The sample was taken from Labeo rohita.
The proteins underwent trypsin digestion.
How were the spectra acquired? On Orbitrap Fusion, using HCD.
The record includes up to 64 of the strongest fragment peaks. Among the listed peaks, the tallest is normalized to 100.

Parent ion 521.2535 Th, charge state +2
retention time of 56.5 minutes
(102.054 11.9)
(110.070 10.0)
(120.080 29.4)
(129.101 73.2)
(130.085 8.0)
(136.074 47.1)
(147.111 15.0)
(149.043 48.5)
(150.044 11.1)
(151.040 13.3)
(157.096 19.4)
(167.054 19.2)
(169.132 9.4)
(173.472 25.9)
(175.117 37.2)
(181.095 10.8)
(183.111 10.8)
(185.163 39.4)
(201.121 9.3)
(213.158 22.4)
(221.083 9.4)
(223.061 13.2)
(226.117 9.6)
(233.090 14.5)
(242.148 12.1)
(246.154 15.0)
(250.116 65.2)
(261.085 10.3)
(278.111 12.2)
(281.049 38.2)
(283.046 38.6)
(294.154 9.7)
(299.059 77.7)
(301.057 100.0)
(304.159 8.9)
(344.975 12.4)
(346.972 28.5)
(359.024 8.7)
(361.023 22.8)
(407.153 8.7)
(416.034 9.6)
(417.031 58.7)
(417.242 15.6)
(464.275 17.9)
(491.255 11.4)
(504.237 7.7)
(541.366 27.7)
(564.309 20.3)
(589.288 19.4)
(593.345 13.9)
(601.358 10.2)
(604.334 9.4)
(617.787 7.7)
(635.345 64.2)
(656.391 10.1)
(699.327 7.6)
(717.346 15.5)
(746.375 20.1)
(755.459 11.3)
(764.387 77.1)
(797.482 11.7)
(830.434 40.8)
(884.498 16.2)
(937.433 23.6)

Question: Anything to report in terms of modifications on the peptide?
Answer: No modifications to list.

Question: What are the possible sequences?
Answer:
#1 NYEAFLER | firm

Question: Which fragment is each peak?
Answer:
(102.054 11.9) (imm E)
(110.070 10.0) (none)
(120.080 29.4) (imm F)
(129.101 73.2) (none)
(130.085 8.0) (none)
(136.074 47.1) (imm Y)
(147.111 15.0) (none)
(149.043 48.5) (none)
(150.044 11.1) (none)
(151.040 13.3) (none)
(157.096 19.4) (none)
(167.054 19.2) (none)
(169.132 9.4) (none)
(173.472 25.9) (none)
(175.117 37.2) (y1)
(181.095 10.8) (none)
(183.111 10.8) (none)
(185.163 39.4) (none)
(201.121 9.3) (none)
(213.158 22.4) (none)
(221.083 9.4) (none)
(223.061 13.2) (none)
(226.117 9.6) (none)
(233.090 14.5) (none)
(242.148 12.1) (none)
(246.154 15.0) (none)
(250.116 65.2) (a2)
(261.085 10.3) (b2-NH3)
(278.111 12.2) (b2)
(281.049 38.2) (none)
(283.046 38.6) (none)
(294.154 9.7) (none)
(299.059 77.7) (none)
(301.057 100.0) (none)
(304.159 8.9) (y2)
(344.975 12.4) (none)
(346.972 28.5) (none)
(359.024 8.7) (none)
(361.023 22.8) (none)
(407.153 8.7) (b3)
(416.034 9.6) (none)
(417.031 58.7) (none)
(417.242 15.6) (y3)
(464.275 17.9) (none)
(491.255 11.4) (none)
(504.237 7.7) (none)
(541.366 27.7) (none)
(564.309 20.3) (y4)
(589.288 19.4) (none)
(593.345 13.9) (none)
(601.358 10.2) (none)
(604.334 9.4) (none)
(617.787 7.7) (none)
(635.345 64.2) (y5)
(656.391 10.1) (none)
(699.327 7.6) (none)
(717.346 15.5) (none)
(746.375 20.1) (y6-H2O)
(755.459 11.3) (none)
(764.387 77.1) (y6)
(797.482 11.7) (none)
(830.434 40.8) (none)
(884.498 16.2) (none)
(937.433 23.6) (none)

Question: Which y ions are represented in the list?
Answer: y1, y2, y3, y4, y5 and y6.

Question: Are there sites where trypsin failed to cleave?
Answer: None present.

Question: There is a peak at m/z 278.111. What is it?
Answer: The ion observed at m/z 278.111 is b2. It represents the first 2 residues (NY), charge 1+.

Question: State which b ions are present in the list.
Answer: b2 and b3.